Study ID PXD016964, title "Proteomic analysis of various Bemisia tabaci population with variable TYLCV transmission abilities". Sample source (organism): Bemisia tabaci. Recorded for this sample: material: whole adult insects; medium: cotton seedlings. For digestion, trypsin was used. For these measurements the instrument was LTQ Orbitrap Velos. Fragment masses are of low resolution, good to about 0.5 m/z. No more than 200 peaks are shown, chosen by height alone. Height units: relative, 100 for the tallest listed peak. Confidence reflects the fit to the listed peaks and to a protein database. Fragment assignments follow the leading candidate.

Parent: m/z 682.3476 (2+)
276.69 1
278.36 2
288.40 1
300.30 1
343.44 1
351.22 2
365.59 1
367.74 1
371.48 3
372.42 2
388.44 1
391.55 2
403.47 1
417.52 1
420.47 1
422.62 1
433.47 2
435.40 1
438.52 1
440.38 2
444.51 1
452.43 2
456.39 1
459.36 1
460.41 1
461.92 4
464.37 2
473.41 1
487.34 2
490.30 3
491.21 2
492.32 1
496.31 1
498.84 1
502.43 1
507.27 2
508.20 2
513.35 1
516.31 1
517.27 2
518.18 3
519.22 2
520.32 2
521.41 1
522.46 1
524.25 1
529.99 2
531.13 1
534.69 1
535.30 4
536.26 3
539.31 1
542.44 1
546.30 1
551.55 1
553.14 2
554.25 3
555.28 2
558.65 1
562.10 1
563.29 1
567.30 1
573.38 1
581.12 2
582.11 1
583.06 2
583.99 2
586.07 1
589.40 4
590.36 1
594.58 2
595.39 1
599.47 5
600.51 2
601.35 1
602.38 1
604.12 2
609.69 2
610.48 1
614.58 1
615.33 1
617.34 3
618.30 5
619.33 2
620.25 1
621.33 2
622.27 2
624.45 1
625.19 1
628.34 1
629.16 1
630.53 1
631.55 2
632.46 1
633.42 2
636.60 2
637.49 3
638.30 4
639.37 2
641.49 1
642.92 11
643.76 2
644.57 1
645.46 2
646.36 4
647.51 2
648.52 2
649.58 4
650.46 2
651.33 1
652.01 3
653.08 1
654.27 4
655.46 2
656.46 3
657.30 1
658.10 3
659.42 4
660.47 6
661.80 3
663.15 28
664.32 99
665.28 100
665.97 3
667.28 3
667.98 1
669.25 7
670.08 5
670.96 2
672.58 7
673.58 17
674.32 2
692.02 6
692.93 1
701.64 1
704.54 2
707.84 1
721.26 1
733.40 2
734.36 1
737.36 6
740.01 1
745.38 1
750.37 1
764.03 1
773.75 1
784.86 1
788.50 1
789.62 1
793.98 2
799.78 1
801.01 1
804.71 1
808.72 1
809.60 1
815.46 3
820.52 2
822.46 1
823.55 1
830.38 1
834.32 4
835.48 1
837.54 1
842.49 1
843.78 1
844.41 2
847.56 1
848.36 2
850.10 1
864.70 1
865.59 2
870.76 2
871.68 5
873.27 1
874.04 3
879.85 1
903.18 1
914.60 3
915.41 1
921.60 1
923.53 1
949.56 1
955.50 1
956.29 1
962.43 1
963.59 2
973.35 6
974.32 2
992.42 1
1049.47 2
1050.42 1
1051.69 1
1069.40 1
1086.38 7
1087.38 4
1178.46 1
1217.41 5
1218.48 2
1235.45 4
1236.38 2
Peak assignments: 834.32 (y7+), 835.48 (y7+ isotope), 973.35 (b9+), 974.32 (b9+ isotope), 1049.47 (y9+), 1050.42 (y9+ isotope), 1086.38 (b10+), 1087.38 (b10+ isotope), 1235.45 (y11+), 1236.38 (y11+ isotope)
Best candidate: KGESQTNVEIMK
Confidence: 0.90
Modified residues: none | Formula: C56H98N16O21S | Calculated monoisotopic mass: 1362.6813 Da | Error: -0.5 ppm | Share of listed intensity explained: 5% | Bonds covered: 5 of 11 | From protein: T-complex protein 1 subunit gamma (BEMITA_LOCUS1302, A0A9P0EW69) | Position in protein: 252-263 | Organism: Bemisia tabaci | Order taken from the database: G2-E3, S4-Q5, T6-E9, M11-K12